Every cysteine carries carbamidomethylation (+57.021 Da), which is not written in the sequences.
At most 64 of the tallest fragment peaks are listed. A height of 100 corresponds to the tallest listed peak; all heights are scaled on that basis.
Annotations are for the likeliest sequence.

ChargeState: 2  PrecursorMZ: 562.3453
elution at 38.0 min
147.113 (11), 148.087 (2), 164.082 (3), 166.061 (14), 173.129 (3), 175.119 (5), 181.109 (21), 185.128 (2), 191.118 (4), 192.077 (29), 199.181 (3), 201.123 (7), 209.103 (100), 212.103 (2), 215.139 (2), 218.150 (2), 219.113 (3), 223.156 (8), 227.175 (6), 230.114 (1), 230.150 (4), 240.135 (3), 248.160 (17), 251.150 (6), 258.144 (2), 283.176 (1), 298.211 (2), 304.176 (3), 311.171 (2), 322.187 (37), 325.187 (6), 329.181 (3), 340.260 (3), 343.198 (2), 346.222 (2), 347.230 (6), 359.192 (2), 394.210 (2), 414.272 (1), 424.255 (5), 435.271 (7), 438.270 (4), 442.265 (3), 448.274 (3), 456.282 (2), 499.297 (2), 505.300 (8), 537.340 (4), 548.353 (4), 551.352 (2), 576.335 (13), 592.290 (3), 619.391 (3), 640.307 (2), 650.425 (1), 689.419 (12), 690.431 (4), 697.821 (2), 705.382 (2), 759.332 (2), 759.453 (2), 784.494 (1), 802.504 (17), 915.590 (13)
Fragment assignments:
y1 147.113
internal TV-CO 173.129
a2 181.109
internal LA 185.128
internal II-CO 199.181
internal TV 201.123
b2 209.103
internal AGT-H2O 212.103
internal HI-CO 223.156
internal II 227.175
internal AGT 230.114
y2-H2O 230.150
internal GTV-H2O 240.135
y2 248.160
internal HI 251.150
internal GTV 258.144
internal ILA 298.211
b3-H2O 304.176
b3 322.187
internal AGTV 329.181
internal IIL 340.260
internal LAGT 343.198
y3 347.230
internal GTVT 359.192
b4 435.271
y4 448.274
y5 505.300
b5 548.353
y6 576.335
b6 619.391
y7 689.419
b8-H2O 759.453
y8-H2O 784.494
y8 802.504
y9 915.590
Peptide: AHIILAGTVTK [near certain]
Modified residues: none
Chemical formula: C51H90N14O14
Monoisotopic mass: 1122.6761 Da
Mass error: -0.0 ppm
Matched intensity: 74%
Observed mass: 1122.676 Da
Termini: one end was not made by the enzyme

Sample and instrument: Organism: Equus caballus. The study examines systemic proteome changes in early equine pregnancy by comparing blood plasma from pregnant and non-pregnant Thoroughbred mares at day 14 after ovulation. Plasma results were aligned with proteomes of uterine fluid (histotroph) and conceptus yolk sac fluid from 14-day pregnant mares. Enzymatic digestion was performed using trypsin. Ion dissociation was performed by HCD.